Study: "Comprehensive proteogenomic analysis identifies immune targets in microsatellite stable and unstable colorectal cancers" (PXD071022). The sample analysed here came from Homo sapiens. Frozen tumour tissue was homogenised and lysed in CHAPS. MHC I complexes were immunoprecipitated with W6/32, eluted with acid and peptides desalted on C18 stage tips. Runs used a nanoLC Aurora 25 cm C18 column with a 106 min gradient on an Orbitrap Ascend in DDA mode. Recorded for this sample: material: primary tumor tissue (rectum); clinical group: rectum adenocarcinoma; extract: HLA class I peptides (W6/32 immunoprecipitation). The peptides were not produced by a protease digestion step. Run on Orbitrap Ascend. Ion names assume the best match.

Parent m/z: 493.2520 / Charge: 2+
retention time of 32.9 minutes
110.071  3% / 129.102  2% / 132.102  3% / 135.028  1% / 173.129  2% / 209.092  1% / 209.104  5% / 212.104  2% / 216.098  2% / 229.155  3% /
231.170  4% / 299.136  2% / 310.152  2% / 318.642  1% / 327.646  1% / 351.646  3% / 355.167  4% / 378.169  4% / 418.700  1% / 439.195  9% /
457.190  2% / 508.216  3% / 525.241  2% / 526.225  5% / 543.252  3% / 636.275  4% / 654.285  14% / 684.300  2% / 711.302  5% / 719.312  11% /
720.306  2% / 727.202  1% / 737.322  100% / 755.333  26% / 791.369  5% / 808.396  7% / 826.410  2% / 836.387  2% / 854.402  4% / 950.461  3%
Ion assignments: 737.32 -> b7-H2O, 755.33 -> b7, 654.29 -> b6, 439.20 -> b4, 526.23 -> b5, 209.10 -> b2, 378.17 -> b7++, 636.28 -> b6-H2O, 231.17 -> y2, 854.40 -> b8, 508.22 -> b5-H2O, 132.10 -> y1, 110.07 -> imm(H), 836.39 -> b8-H2O, 310.15 -> b3, 216.10 -> int(SQ), 826.41 -> a8, 327.65 -> b6++, 418.70 -> b8-H2O++, 318.64 -> b6-H2O++
Top hit: HATESQTVL
Est. probability: 99%
PTMs: none | Formula: C41H68N12O16 | Theoretical neutral mass: 984.4876 Da | Error: +1.8 ppm | Matched intensity: 76% | Backbone bonds with an ion: 7 of 8 | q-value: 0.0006